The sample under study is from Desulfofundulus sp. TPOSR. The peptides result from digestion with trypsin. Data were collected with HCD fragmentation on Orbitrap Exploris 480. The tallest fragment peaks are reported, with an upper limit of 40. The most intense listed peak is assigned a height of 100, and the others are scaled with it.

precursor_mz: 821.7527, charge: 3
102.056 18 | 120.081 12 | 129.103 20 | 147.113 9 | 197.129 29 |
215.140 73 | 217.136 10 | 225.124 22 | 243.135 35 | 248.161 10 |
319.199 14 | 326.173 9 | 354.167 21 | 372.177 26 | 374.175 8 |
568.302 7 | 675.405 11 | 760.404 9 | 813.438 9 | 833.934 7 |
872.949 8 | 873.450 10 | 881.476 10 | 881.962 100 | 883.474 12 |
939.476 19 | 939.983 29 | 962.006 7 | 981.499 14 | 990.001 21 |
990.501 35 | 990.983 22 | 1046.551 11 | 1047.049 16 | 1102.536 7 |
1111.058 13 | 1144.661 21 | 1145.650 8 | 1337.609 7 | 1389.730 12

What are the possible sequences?
* EIELTDPFENMGAQ(deam)LVKEVATK	highly likely

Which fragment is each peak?
a1+ (102.056), immonium F (120.081), y1-H2O+ (129.103), y1+ (147.113), a2+ (215.140), b2-H2O+ (225.124), b2+ (243.135), y2+ (248.161), y3+ (319.199), b3-H2O+ (354.167), b3+ (372.177), int PFE (374.175), b5-H2O+ (568.302), y6+ (675.405), y16-H2O++ (872.949), y16-NH3++ (873.450), y16++ (881.962), y17++ (939.476), y17++ iso1 (939.983), y18++ (990.001), y18++ iso1 (990.501), y19++ (1046.551), y19++ iso1 (1047.049), y20-NH3++ (1102.536), y20++ (1111.058), y11+ (1144.661), y13+ (1389.730)

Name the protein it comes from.
Chaperonin GroEL (groEL, A0A1M6E6S5, Desulfofundulus thermosubterraneus), residues 59 to 80.

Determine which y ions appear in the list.
y1, y2, y3, y6, y11, y13, y16, y17, y18, y19 and y20.